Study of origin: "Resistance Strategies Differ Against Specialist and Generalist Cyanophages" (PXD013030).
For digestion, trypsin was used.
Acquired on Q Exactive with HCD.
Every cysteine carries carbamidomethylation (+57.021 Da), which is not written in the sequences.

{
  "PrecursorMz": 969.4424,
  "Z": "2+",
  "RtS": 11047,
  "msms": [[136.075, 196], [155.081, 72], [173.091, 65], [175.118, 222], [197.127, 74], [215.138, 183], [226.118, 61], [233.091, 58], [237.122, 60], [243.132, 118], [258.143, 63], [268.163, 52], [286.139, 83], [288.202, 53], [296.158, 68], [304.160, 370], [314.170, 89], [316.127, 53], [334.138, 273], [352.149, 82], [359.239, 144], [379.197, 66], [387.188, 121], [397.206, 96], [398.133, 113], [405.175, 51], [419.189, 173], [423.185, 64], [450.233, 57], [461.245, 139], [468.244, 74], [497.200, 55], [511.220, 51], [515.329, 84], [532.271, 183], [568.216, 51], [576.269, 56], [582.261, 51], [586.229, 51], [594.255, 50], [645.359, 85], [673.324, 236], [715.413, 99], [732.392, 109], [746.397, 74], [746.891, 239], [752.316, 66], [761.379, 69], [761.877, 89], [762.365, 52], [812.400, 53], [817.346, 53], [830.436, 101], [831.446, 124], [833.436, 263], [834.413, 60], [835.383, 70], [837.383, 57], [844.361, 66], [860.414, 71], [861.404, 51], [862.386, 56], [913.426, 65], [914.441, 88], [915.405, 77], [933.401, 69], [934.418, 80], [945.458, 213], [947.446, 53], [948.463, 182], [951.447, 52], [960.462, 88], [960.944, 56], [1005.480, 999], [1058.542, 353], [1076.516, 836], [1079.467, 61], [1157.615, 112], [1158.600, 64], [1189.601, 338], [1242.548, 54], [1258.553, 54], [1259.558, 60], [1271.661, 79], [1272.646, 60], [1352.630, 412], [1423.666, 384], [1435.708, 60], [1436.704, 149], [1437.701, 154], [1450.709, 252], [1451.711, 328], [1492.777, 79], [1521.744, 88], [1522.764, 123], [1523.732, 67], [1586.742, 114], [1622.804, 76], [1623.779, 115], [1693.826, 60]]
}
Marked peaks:
y1 175.12
y2 304.16
y3 419.19
y4 532.27
y5 645.36
y6 732.39
y7 833.44
y8 948.46
y9 1005.48
y10 1076.52
y11 1189.60
y12 1352.63
y13 1423.67
y14 1586.74
b3 352.15
b8 933.40
y15-H2O++ 835.38
b2-H2O 233.09
b3-H2O 334.14
b4-H2O 497.20
b7-H2O 844.36
int STYA 423.19
int YAM[Dioxidation]L 511.22
immonium Y 136.08
Sequence: YSTYAM[Dioxidation]LAGDTSILDER (very likely)
Chemical formula: C82H128N20O32S
Calculated monoisotopic mass: 1936.8724 Da
Intensity explained: 44%
Bond coverage: 14 of 16
Neutral mass: 1936.870 Da
Residues whose order the peaks leave open: Y1-T3